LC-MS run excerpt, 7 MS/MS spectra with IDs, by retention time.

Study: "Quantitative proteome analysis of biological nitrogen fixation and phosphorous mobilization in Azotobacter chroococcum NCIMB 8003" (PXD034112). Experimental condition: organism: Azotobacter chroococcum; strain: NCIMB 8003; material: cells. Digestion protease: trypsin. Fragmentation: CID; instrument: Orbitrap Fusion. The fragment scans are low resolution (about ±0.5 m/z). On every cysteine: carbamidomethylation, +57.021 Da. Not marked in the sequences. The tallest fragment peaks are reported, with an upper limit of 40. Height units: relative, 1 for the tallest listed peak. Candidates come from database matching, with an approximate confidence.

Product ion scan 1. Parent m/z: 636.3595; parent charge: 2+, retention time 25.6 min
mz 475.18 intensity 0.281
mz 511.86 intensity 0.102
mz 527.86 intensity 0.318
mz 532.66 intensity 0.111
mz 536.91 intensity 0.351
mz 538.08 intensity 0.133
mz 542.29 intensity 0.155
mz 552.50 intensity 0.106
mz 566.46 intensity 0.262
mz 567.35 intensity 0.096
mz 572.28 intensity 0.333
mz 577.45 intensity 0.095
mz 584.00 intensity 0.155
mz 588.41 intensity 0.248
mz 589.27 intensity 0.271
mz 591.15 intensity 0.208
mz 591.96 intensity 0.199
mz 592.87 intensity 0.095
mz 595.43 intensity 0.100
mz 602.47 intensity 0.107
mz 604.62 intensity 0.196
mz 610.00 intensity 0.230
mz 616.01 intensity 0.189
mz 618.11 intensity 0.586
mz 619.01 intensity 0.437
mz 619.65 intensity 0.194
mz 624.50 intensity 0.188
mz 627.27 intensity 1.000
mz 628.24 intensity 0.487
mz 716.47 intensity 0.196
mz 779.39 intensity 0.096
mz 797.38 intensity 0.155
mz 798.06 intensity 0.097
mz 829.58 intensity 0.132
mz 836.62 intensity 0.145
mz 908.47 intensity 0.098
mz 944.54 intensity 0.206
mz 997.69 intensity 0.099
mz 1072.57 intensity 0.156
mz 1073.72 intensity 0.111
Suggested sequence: AQQDLKLAQEK [0.99]
Mods: none
Chemical formula: C54H94N16O19
Explained intensity: 34%
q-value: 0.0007
Matched peaks:
  475.18 y4
  588.41 y5 +L
  716.47 y6 +K
  829.58 y7 +L
  944.54 y8 +D
  1072.57 y9 +Q
  536.91 y9++
  797.38 b7
  779.39 b7-H2O
  627.27 p-H2O++
  1073.72 y9 isotope

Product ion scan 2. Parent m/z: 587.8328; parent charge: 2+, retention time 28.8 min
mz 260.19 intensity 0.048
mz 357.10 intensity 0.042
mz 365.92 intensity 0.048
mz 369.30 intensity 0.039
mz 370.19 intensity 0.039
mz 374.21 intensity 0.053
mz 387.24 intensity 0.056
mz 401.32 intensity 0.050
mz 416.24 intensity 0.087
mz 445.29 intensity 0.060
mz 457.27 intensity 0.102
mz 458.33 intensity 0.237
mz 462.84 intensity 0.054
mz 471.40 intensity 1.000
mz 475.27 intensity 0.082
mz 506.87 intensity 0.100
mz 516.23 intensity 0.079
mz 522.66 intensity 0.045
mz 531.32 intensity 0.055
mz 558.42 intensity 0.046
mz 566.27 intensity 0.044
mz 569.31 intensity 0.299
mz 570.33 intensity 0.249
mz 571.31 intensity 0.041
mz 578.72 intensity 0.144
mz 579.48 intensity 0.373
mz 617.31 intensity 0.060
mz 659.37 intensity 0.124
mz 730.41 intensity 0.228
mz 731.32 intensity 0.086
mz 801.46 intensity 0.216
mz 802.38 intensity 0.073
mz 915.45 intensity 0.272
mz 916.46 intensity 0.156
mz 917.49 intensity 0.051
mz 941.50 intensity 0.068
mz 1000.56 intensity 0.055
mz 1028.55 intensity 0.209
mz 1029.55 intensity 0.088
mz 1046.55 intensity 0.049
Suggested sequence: RTEETLANLK [0.99]
Mods: none
Chemical formula: C49H87N15O18
Explained intensity: 44%
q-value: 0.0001
Matched peaks:
  260.19 y2 +LK
  374.21 y3 +N
  445.29 y4 +A
  558.42 y5 +L
  659.37 y6 +T
  387.24 b3 +RTE
  516.23 b4 +E
  617.31 b5 +T
  730.41 b6 +L
  801.46 b7 +A
  915.45 b8 +N
  458.33 b8++
  1028.55 b9 +L
  369.30 b3-H2O
  370.19 b3-NH3
  578.72 p-H2O++
  731.32 b6 isotope
  802.38 b7 isotope
  916.46 b8 isotope
  1029.55 b9 isotope

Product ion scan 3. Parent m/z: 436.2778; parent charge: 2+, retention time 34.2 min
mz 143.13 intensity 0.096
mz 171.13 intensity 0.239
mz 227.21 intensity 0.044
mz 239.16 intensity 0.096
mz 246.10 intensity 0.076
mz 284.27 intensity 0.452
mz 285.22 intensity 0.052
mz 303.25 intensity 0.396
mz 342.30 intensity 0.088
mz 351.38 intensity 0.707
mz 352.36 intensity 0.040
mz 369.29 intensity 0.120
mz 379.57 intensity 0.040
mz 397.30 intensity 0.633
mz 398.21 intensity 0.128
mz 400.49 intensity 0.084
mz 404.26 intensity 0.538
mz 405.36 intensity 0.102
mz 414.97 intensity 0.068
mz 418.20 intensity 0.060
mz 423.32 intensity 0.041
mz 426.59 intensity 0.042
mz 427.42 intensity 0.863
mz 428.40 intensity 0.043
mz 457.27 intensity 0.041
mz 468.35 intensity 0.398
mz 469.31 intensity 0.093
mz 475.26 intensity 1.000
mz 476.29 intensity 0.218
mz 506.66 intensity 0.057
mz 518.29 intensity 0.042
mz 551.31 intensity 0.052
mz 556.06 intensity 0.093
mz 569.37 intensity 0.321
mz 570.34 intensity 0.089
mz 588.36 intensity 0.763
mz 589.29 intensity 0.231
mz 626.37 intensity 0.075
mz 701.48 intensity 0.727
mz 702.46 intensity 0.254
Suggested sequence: AVILATGAR [0.99]
Mods: none
Chemical formula: C38H70N12O11
Explained intensity: 91%
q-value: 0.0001
Matched peaks:
  246.10 y2 +AR
  303.25 y3 +G
  404.26 y4 +T
  475.26 y5 +A
  588.36 y6 +L
  701.48 y7 +I
  351.38 y7++
  171.13 b2 +AV
  284.27 b3 +I
  397.30 b4 +L
  468.35 b5 +A
  569.37 b6 +T
  626.37 b7 +G
  457.27 y5-H2O
  342.30 y7-H2O++
  551.31 b6-H2O
  143.13 a2
  369.29 a4
  427.42 p-H2O++
  398.21 b4 isotope
  405.36 y4 isotope
  469.31 b5 isotope
  476.29 y5 isotope
  589.29 y6 isotope
  702.46 y7 isotope

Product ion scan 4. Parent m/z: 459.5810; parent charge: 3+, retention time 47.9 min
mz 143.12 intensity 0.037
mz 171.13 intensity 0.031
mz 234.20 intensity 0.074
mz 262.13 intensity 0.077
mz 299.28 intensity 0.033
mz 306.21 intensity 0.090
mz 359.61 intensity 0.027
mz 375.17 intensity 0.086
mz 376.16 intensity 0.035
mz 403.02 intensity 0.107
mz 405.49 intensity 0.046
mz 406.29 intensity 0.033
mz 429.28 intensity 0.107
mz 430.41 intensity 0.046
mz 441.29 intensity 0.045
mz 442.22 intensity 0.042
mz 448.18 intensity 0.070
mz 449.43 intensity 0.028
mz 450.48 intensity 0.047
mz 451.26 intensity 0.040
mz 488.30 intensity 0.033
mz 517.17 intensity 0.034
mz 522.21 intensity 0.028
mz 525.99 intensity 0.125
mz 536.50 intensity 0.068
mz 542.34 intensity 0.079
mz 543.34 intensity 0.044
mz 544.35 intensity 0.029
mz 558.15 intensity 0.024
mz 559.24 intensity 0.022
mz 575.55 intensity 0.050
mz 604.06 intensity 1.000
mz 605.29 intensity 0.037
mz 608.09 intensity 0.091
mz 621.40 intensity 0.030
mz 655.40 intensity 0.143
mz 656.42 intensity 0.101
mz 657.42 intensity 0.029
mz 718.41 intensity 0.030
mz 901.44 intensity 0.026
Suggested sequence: GLGVEHLLHDMR [0.90]
Mods: none
Chemical formula: C59H97N19O17S
Explained intensity: 47%
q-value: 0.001
Matched peaks:
  306.21 y2 +MR
  558.15 y4 +HD
  525.99 y8++
  604.06 y10++ +GV
  171.13 b2 +GL
  536.50 b10++
  143.12 a2
  403.02 y10+++ or y3-H2O

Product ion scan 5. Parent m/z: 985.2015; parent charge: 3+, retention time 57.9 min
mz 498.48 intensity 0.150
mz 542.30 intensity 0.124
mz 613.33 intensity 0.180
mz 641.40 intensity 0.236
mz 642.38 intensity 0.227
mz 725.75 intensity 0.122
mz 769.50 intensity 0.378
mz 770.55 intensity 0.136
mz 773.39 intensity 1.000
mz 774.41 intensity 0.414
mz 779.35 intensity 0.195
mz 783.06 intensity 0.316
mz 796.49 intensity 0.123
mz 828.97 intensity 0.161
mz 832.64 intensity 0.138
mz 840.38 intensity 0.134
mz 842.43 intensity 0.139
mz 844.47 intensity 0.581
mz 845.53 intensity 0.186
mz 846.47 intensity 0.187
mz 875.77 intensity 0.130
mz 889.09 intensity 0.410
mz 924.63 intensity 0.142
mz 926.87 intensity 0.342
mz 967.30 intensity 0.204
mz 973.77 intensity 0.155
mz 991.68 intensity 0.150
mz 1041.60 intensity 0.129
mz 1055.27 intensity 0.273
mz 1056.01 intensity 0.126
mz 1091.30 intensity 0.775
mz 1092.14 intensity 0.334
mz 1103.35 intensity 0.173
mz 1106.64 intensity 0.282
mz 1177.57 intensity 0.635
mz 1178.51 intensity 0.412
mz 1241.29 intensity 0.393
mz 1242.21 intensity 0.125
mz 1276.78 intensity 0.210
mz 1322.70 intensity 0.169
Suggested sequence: VRGGATVKPVEAGNIDLVADFAPTTGQGGR [0.90]
Mods: none
Chemical formula: C127H209N39O42
Explained intensity: 61%
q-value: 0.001
Matched peaks:
  773.39 y8
  844.47 y9 +A
  1106.64 y11 +DF
  1177.57 y12 +A
  1276.78 y13 +V
  542.30 b6
  641.40 b7 +V
  769.50 b8 +K
  725.75 b15++
  783.06 b16++ +D
  889.09 b18++ +LV
  924.63 b19++ +A
  1056.01 b21++ +DF
  1091.30 b22++ +A
  770.55 b8 isotope
  774.41 y8 isotope
  845.53 y9 isotope
  1178.51 y12 isotope

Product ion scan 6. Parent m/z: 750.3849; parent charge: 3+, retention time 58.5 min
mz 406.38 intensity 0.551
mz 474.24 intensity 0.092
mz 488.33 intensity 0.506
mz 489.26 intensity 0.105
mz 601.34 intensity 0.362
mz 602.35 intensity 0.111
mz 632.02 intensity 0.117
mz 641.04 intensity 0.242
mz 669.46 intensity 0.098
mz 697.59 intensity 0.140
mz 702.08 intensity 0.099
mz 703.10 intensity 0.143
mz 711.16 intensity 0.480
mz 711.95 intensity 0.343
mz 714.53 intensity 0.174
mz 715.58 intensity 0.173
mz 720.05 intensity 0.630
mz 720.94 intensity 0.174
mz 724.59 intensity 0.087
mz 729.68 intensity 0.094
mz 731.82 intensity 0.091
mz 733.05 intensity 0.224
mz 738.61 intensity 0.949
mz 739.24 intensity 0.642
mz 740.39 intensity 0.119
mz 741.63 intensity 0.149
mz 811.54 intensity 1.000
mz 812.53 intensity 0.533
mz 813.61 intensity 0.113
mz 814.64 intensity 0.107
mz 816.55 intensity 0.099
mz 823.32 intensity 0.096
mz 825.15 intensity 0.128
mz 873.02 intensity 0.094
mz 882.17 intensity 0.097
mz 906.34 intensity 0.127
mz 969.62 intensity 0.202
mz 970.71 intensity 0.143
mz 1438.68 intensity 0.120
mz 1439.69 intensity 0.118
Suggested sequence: EYQALYHNNFGTPLLGQGAR [0.90]
Mods: none
Chemical formula: C101H149N29O30
Explained intensity: 60%
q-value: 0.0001
Matched peaks:
  488.33 y5
  601.34 y6 +L
  714.53 y7 +L
  811.54 y8 +P
  406.38 y8++
  969.62 y10 +GT
  741.63 y14++
  823.32 y15++ +Y
  641.04 b10++
  669.46 b11++ +G
  1438.68 b12 +T
  720.05 b12++
  825.15 b14++ +PL
  474.24 b4-H2O
  632.02 b10-H2O++
  711.16 b12-H2O++
  489.26 y5 isotope
  602.35 y6 isotope
  812.53 y8 isotope
  970.71 y10 isotope
  1439.69 b12 isotope

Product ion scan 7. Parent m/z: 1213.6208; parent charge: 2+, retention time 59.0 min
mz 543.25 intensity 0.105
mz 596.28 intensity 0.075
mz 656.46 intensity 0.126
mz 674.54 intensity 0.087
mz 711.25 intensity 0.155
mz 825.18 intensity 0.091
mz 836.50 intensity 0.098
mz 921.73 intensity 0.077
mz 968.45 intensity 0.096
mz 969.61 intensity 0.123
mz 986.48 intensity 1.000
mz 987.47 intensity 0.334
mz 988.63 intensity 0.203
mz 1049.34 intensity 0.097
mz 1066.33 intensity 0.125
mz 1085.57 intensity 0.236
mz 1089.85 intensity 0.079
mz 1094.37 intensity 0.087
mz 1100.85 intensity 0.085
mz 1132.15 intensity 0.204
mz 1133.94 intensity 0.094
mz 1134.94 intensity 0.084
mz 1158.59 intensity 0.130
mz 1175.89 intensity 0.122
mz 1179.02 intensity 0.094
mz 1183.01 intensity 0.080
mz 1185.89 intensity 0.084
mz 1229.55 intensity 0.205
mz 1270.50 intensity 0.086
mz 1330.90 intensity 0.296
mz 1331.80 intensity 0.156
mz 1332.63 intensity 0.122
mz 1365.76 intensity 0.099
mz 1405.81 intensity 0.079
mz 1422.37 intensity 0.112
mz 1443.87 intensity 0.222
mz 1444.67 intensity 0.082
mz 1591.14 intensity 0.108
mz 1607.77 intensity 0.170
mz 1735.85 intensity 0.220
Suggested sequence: AAGYTNIEYLTGSVPEDQLKEK [0.90]
Mods: none
Chemical formula: C107H168N26O38
Explained intensity: 38%
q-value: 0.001
Matched peaks:
  986.48 y8
  1085.57 y9 +V
  1229.55 y11 +GS
  1443.87 y13 +LT
  1735.85 y15 +EY
  968.45 y8-H2O
  987.47 y8 isotope